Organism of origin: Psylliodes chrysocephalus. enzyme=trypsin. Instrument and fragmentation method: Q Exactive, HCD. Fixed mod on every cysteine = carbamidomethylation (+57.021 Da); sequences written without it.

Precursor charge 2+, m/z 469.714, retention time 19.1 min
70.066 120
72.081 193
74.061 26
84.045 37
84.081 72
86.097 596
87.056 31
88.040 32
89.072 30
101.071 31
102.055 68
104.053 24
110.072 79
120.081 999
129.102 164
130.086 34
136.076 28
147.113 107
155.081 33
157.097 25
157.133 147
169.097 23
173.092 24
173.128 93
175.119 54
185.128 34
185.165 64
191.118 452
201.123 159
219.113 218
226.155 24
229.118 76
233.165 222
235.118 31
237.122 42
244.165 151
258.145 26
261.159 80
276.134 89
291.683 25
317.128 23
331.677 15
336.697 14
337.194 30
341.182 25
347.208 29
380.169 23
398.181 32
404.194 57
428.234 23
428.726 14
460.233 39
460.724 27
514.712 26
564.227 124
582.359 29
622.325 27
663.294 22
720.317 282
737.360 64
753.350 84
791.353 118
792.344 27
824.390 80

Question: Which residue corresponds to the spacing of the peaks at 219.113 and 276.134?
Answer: The match is glycine (G): gap 57.021, residue mass 57.021.

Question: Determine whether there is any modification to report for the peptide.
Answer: Negative.

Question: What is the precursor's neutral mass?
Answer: Computed: 937.413 Da. Method: (m/z − 1.00728) × 2.

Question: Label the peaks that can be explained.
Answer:
147.113: y1 +K
244.165: y2 +P
404.194: y3 +C
564.227: y4 +C
663.294: y5 +V
720.317: y6 +G
791.353: y7 +A
219.113: b2 +FA
276.134: b3 +G
129.102: y1-H2O
130.086: y1-NH3
226.155: y2-H2O
191.118: a2
157.097: internal GV
317.128: internal GVC
70.066: P immonium
72.081: V immonium
84.081: K-NH3 immonium
120.081: F immonium

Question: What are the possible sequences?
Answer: FAGVCCPK
Conf.: 0.99
Next best: none found

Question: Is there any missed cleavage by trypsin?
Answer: Count: 0.

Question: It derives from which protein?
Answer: Inter-alpha-trypsin inhibitor heavy chain H4-like (PSYICH_LOCUS13142, A0A9P0D8H6), residues 858 to 865; the same sequence is also encoded elsewhere (other genes: 2).

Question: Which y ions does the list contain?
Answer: y1, y2, y3, y4, y5, y6 and y7.